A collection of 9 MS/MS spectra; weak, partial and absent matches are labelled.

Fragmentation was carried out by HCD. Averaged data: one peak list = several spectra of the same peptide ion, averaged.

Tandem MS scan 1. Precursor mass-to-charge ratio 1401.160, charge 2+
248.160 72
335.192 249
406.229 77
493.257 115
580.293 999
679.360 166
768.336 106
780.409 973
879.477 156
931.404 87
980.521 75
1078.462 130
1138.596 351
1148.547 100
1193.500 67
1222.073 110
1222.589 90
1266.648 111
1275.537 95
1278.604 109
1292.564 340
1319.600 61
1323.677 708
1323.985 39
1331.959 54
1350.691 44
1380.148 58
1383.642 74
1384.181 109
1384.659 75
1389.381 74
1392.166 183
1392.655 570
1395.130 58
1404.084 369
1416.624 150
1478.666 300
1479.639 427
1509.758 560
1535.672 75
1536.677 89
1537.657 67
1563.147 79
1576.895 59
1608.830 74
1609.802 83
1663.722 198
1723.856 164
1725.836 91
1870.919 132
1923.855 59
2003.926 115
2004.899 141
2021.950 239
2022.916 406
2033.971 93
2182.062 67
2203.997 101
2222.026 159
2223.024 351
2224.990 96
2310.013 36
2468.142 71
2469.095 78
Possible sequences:
1) DMIFNFYFDVWGQGTTVTVSSASTK - very high
Peak assignments: 580.293 = y6 | 780.409 = y8 | 1323.677 = y14 | 1392.655 = prec-NH3++ | 1509.758 = y15 | 1138.596 = y12 | 2223.024 = b19 M+1 | 1292.564 = b10 | 1478.666 = b11 | 335.192 = y3 | 1663.722 = b13 | 1392.166 = prec-H2O++ | 679.360 = y7 | 1723.856 = y17 | 2222.026 = b19 | 879.477 = y9 | 2004.899 = b17-NH3 | 1870.919 = y18 | 1078.462 = b8 | 493.257 = y5 | 2003.926 = b17-H2O | 1266.648 = y13 | 768.336 = b6 | 2203.997 = b19-H2O | 1275.537 = b10-NH3 | 2033.971 = y19 | 1536.677 = b12 M+1 | 931.404 = b7 | 406.229 = y4 | 980.521 = y10 | 1535.672 = b12 | 1608.830 = y16 | 248.160 = y2 | 1193.500 = b9 | 1537.657 = b12 M+2

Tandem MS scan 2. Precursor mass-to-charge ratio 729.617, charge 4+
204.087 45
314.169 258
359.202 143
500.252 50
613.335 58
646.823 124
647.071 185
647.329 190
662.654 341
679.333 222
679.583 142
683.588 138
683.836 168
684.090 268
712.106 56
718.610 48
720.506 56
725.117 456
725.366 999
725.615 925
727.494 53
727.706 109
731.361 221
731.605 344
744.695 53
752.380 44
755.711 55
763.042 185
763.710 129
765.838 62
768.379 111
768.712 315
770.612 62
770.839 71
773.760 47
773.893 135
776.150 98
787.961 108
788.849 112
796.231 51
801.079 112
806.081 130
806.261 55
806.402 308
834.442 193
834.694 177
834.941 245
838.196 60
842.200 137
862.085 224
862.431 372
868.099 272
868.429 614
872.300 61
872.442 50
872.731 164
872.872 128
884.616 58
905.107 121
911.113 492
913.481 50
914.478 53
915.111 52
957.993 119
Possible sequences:
1) ALEWLADIW[+15.9949]WDDKKHYNPSLKDR - very low
2) ALEWLADIWW[+15.9949]DDKKHYNPSLKDR - very low
3) ALEWLADIWWDDKKH[+15.9949]YNPSLKDR - very low
4) ALEWLADIWWDDKKHYNP[+15.9949]SLKDR - very low
The peaks do not settle the modification site.
Peak assignments, assuming the first: 725.366 = prec-NH3++++ | 725.615 = prec-NH3++++ M+1 | 868.429 = y20+++ M+1 | 911.113 = y21+++ | 725.117 = prec-H2O++++ | 868.099 = y20+++ | 684.090 = y21++++ M+2 | 314.169 = b3 | 683.836 = y21++++ M+1 | 683.588 = y21++++ | 806.081 = y19+++ | 768.379 = y18+++ | 613.335 = b5 | 744.695 = y17+++ | 500.252 = b4

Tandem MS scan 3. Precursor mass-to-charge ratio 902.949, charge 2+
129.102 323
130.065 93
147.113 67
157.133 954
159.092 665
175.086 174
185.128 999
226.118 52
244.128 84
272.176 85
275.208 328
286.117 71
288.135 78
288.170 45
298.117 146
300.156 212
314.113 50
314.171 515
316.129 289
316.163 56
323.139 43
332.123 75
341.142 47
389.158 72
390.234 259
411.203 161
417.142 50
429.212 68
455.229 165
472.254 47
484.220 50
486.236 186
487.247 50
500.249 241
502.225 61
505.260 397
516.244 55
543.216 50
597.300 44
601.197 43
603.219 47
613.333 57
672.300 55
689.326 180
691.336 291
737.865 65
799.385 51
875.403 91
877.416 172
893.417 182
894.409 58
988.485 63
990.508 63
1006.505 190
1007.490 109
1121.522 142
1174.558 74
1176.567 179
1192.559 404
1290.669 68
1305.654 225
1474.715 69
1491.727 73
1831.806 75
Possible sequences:
1) ALEWLADIW[+15.9949]WDDKK - high
Peak assignments: 185.128 = b2 | 157.133 = a2 | 159.092 = imm. W | 314.171 = b3 | 1192.559 = y9 | 505.260 = y4 | 275.208 = y2 | 129.102 = y1-H2O | 691.336 = y5 | 316.129 = int. EW | 390.234 = y3 | 500.249 = b4 | 1305.654 = y10 | 300.156 = int. LAD | 1006.505 = y7 | 486.236 = int. WLAD | 893.417 = y6 | 411.203 = int. LEW-H2O | 298.117 = int. EW-H2O | 1121.522 = y8 | 875.403 = y6-H2O | 244.128 = int. DK | 288.135 = int. EW-CO | 1174.558 = y9-H2O | 1491.727 = y11 | 389.158 = int. W[+15.9949]W | 1474.715 = y11-NH3 | 429.212 = int. LEW | 147.113 = y1 | 988.485 = y7-H2O | 502.225 = int. ADIW[+15.9949] | 894.409 = y6 M+1 | 613.333 = b5 | 316.163 = int. IW[+15.9949] | 487.247 = y4-H2O | 417.142 = int. WDD | 472.254 = a4 | 288.170 = int. IW[+15.9949]-CO

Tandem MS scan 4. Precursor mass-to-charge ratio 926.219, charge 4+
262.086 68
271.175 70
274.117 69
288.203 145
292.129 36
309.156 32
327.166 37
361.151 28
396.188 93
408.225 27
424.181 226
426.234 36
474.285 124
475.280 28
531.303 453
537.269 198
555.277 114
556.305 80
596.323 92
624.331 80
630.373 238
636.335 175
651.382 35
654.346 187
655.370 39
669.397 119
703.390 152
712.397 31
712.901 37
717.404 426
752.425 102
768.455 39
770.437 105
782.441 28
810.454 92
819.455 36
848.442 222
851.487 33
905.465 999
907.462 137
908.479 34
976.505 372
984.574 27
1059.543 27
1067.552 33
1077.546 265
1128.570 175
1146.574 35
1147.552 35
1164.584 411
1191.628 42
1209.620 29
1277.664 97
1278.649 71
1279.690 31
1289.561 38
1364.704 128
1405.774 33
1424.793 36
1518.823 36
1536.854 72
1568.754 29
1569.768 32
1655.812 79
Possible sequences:
1) ESGPALVKPTQ[+0.9840]TLTLTC[+57.0215]TFSGFSLSTAGMSVGWIR - very high
Peak assignments: 905.465 = y8 | 531.303 = y4 | 717.404 = y6 | 1164.584 = y11 | 976.505 = y9 | 1077.546 = y10 | 630.373 = y5 | 424.181 = b5-H2O | 848.442 = y7 | 537.269 = b6-H2O | 654.346 = b7 | 636.335 = b7-H2O | 288.203 = y2 | 1364.704 = y13 | 474.285 = y3 | 555.277 = b6 | 1277.664 = y12 | 1655.812 = y16 | 1278.649 = y12 M+1 | 271.175 = y2-NH3 | 274.117 = int. FSG-H2O | 262.086 = int. TC[+57.0215] | 292.129 = int. FSG | 1147.552 = y11-NH3 | 1146.574 = y11-H2O | 1067.552 = b20++ | 782.441 = b8 | 361.151 = int. TAGM | 1059.543 = y10-H2O

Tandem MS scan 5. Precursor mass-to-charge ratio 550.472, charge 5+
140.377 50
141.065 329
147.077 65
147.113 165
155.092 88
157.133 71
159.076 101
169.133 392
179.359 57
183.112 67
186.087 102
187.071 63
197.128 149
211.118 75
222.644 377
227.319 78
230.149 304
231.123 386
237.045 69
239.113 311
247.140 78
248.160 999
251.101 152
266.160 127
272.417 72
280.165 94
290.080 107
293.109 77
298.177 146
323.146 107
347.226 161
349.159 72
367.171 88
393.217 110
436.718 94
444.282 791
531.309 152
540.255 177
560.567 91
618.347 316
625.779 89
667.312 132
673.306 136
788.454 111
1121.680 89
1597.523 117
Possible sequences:
1) ADYEKHKVYAC[+57.0215]EVTHQ[+0.9840]GLSSPVTK - high
Peak assignments: 248.160 = y2 | 444.282 = y4 | 169.133 = int. PV-CO | 222.644 = y4++ | 618.347 = y6 | 239.113 = int. TH | 230.149 = y2-H2O | 147.113 = y1 | 347.226 = y3 | 531.309 = y5 | 197.128 = int. PV | 298.177 = int. PVT | 673.306 = b17+++ | 266.160 = y5++ | 788.454 = y8 | 290.080 = int. C[+57.0215]E | 159.076 = a2 | 436.718 = b7++ | 280.165 = int. PVT-H2O | 293.109 = int. YE | 211.118 = int. TH-CO | 187.071 = b2

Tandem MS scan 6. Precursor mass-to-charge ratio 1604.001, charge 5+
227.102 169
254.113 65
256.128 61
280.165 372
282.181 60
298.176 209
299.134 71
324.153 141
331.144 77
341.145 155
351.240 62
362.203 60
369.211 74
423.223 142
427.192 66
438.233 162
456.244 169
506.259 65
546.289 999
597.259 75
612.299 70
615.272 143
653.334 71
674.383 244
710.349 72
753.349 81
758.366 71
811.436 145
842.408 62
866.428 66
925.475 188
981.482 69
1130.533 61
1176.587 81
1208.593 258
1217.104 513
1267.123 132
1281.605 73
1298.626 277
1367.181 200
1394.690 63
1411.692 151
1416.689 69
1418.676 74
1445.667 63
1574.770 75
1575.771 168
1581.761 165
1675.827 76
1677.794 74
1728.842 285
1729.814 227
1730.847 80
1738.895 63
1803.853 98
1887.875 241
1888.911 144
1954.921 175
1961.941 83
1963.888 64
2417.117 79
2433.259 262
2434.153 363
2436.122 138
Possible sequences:
1) STSGGTAALGC[+57.0215]LVKDYFPEPVTVSWNSGALTSGVHTFPAVLQSSGLYSLSSVVTVPSSSLGTQTYIC[+57.0215]NVNHKPSNTK - low
Peak assignments: 546.289 = y5 | 1217.104 = y22++ | 280.165 = int. PVT-H2O | 1728.842 = b17 | 1298.626 = y11 | 1208.593 = y22-NH3++ | 674.383 = y6 | 1887.875 = y16-NH3 | 298.176 = int. PVT | 925.475 = y8 | 1954.921 = b19 | 227.102 = int. PE | 1575.771 = b31-NH3++ | 1581.761 = b16 | 1411.692 = y12 | 811.436 = y7 | 615.272 = b8-H2O | 423.223 = int. PEPV | 324.153 = int. PEP | 1803.853 = y15 | 1961.941 = y17 | 331.144 = int. LGC[+57.0215] | 1675.827 = y14 | 1574.770 = y13 | 1418.676 = b15 | 1281.605 = y11-NH3 | 299.134 = int. PSN | 981.482 = y17++ | 506.259 = int. VKDY | 1394.690 = y12-NH3 | 362.203 = y3

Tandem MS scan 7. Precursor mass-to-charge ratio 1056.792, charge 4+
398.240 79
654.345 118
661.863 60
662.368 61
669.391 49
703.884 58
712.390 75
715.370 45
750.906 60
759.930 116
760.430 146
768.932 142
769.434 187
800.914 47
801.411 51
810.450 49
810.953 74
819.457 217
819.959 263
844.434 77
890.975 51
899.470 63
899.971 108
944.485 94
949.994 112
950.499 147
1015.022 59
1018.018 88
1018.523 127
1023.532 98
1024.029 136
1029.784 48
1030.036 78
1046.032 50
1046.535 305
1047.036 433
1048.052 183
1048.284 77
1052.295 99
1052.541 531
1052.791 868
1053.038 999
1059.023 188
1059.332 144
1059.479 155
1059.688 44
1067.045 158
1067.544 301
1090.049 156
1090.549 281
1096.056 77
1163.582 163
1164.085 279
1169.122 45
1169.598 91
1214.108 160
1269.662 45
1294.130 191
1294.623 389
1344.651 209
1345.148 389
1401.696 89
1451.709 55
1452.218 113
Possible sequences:
1) ESGPALVKPTQTLTLTC[+57.0215]TFSGFSLSTAGM[+15.9949]SVGWIRQPPGK - moderate
2) ESGPALVKPTQTLTLTC[+57.0215]TFSGFSLSTAGMSVGW[+15.9949]IRQPPGK - very low
The peaks do not settle the modification site.
Peak assignments, assuming the first: 1053.038 = prec-NH3++++ M+2 | 1052.791 = prec-NH3++++ M+1 | 1052.541 = prec-NH3++++ | 1047.036 = y20++ M+1 | 1345.148 = y25++ M+1 | 1294.623 = y24++ M+1 | 1046.535 = y20++ | 1067.544 = b20++ M+1 | 1090.549 = y21++ M+1 | 1164.085 = y22++ M+1 | 819.959 = b16++ M+1 | 819.457 = b16++ | 1344.651 = y25++ | 1294.130 = y24++ | 769.434 = b15++ M+1 | 1163.582 = y22++ | 1214.108 = y23++ | 1067.045 = b20++ | 1090.049 = y21++ | 950.499 = b18++ M+1 | 760.430 = b15-NH3++ | 768.932 = b15++ | 1024.029 = b19++ M+1 | 1018.523 = y19++ M+1 | 654.345 = b7 | 759.930 = b15-H2O++ | 1452.218 = y27++ M+1 | 949.994 = b18++ | 899.971 = b17++ M+1 | 1052.295 = prec-H2O++++ | 1023.532 = b19++ | 944.485 = y18++ | 1018.018 = y19++ | 398.240 = y4 | 844.434 = y16++ | 712.390 = b14++ | 810.953 = b16-NH3++ | 899.470 = b17++ | 662.368 = b13++ M+1 | 661.863 = b13++ | 1015.022 = b19-NH3++ | 703.884 = b14-NH3++ | 1451.709 = y27++ | 801.411 = y15++ M+1 | 810.450 = b16-H2O++ | 800.914 = y15++

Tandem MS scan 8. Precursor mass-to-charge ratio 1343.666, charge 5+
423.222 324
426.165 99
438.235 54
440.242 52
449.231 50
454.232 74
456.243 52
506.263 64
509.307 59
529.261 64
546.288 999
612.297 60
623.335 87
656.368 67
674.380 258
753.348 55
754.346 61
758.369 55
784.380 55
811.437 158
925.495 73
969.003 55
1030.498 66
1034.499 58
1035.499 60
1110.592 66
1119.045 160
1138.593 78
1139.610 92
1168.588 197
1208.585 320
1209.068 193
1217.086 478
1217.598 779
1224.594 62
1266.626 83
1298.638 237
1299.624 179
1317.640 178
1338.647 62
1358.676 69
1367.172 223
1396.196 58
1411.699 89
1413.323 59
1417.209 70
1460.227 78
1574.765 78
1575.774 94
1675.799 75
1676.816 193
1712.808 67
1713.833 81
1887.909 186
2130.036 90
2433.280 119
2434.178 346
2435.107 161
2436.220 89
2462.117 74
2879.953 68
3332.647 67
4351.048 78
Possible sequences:
1) DYFPEPVTVSWNSGALTSGVHTFPAVLQSSGLYSLSSVVTVPSSSLGTQ[+0.9840]TYIC[+57.0215]NVNHKPSNTK - low
Peak assignments: 546.288 = y5 | 1217.598 = y22++ | 2434.178 = y22 | 423.222 = int. PEPV | 1208.585 = y22-H2O++ | 674.380 = y6 | 1298.638 = y11 | 1367.172 = y25++ | 1676.816 = y31-NH3++ | 1209.068 = y22-NH3++ | 1887.909 = y16-H2O | 1299.624 = y11 M+1 | 1317.640 = y24++ | 811.437 = y7 | 426.165 = b3 | 1575.774 = y13 M+1 | 1139.610 = y10 M+1 | 1411.699 = y12 | 623.335 = int. PEPVTV | 1460.227 = y27++ | 1138.593 = y10 | 1574.765 = y13 | 1675.799 = y14 | 454.232 = y8-H2O++ | 925.495 = y8 | 1358.676 = y25-NH3++ | 656.368 = y6-H2O | 1030.498 = b9-H2O | 529.261 = y5-NH3 | 509.307 = int. PAVLQ | 449.231 = y4

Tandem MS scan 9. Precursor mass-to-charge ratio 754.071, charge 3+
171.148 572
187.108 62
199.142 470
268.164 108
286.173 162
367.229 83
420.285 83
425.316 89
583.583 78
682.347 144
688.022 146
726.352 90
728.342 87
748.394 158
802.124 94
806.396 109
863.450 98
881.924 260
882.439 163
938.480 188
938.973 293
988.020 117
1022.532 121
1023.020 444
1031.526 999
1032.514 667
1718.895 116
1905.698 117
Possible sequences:
1) VVSVLTVLHQDW[+15.9949]LNGKEYK[+15.9949] - low
2) VVSVLTVLH[+15.9949]QDWLNGKEYK[+15.9949] - very low
The peaks do not settle the modification site.
Peak assignments, assuming the first: 1031.526 = y17++ | 171.148 = a2 | 199.142 = b2 | 1023.020 = y17-NH3++ | 938.973 = y15++ M+1 | 881.924 = y14++ | 938.480 = y15++ | 882.439 = y14++ M+1 | 286.173 = b3 | 748.394 = prec-NH3+++ | 688.022 = y17+++ | 1022.532 = y17-H2O++ | 988.020 = y16++ | 268.164 = b3-H2O | 367.229 = b4-H2O | 187.108 = int. VS